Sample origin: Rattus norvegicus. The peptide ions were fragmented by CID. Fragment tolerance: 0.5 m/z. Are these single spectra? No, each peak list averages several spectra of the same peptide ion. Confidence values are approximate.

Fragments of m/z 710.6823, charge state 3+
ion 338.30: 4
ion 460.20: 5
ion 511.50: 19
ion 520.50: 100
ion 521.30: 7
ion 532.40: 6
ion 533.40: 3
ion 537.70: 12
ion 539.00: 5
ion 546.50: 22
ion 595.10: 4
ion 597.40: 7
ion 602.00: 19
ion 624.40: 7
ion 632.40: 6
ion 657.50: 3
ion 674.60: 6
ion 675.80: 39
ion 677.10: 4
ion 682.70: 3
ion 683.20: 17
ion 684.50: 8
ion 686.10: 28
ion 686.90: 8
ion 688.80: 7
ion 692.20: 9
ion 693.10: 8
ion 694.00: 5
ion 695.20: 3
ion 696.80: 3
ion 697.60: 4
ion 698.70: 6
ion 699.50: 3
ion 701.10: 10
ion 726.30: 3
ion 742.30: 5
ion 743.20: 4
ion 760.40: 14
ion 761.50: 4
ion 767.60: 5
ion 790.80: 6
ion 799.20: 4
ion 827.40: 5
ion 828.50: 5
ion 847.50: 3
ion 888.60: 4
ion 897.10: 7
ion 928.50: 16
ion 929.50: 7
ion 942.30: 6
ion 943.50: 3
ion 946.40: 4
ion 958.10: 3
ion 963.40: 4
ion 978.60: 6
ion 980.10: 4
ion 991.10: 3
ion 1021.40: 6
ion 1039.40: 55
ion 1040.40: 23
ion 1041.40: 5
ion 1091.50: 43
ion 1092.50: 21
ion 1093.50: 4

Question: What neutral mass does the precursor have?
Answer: Neutral mass = 3 × (m/z − 1.00728) = 2129.025 Da.

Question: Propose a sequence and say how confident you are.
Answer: KYQLNLPAYPDTEC(cam)VYR
Certainty: firm, 99%

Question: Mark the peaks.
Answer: 338.30: y2, 520.50: y8^2+, 537.70: b9-18^2+ or b9-17^2+, 546.50: b9^2+, 597.40: y4, 602.00: y9^2+, 686.10: y11^2+, 726.30: y5, 760.40: b6, 761.50: b6 13C, 827.40: y6, 897.10: b15^2+, 928.50: b8, 929.50: b8 13C, 942.30: y7, 978.60: b16^2+, 1039.40: y8, 1040.40: y8 13C, 1091.50: b9, 1092.50: b9 13C

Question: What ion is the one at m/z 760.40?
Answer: Ion: b6. m/z: 760.40. Corresponds to the first 6 residues (KYQLNL), charge 1+.

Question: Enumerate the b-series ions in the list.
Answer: b6, b8, b9, b15 and b16.

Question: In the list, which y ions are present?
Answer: y2, y4, y5, y6, y7, y8, y9 and y11.

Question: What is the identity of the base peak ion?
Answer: The peak at m/z 520.50 comes from y8^2+, that is, the last 8 residues (PDTECVYR), charge 2+.